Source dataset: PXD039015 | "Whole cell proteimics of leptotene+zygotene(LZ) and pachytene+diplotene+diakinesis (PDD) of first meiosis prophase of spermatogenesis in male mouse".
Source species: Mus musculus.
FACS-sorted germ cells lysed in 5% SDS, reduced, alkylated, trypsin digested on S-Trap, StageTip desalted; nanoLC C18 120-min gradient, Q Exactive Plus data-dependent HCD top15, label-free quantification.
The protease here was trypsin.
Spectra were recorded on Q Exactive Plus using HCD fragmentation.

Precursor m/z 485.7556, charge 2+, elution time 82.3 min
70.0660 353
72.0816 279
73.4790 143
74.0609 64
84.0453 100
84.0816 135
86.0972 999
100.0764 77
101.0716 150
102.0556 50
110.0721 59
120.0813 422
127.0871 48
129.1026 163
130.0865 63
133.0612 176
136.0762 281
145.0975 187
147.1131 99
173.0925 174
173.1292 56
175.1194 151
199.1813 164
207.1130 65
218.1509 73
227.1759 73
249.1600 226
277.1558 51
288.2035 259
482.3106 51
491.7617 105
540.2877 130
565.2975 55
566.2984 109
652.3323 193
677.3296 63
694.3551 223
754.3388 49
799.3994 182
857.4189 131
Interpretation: IYQYDLR, probability 0.99
Monoisotopic mass: 969.4920 Da | Matched intensity: 43% | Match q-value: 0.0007 | Taxon: Mus musculus | Measured neutral mass: 969.497 Da
Assignments:
- 84.05: imm. Q-NH3
- 86.10: imm. L/I
- 101.07: imm. Q
- 136.08: imm. Y
- 175.12: y1
- 249.16: a2
- 277.16: b2
- 288.20: y2
- 566.30: y4
- 677.33: y5-NH3
- 694.36: y5
- 857.42: y6